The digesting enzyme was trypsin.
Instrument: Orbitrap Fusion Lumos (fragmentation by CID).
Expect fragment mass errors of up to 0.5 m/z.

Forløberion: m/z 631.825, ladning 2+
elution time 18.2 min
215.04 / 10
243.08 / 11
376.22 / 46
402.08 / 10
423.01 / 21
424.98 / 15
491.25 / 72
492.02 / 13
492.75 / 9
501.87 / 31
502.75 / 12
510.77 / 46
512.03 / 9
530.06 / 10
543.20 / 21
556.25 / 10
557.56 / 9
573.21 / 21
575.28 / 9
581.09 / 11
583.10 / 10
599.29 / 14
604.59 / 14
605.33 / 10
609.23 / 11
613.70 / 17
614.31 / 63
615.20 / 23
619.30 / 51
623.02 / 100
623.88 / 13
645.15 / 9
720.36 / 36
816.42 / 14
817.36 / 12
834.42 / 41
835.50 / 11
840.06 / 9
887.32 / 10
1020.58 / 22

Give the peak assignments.
215.04 = a(2); 243.08 = b(2); 376.22 = y(1); 491.25 = y(2); 501.87 = y(7)-H2O(2+); 510.77 = y(7)(2+); 543.20 = b(5); 575.28 = y(8)(2+); 619.30 = y(3); 623.02 = prec-H2O(2+); 720.36 = y(4); 816.42 = y(5)-H2O; 834.42 = y(5); 835.50 = y(5) isotope; 887.32 = b(8); 1020.58 = y(7)

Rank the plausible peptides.
1. LEGENTQDK[+229.1629]: 0.99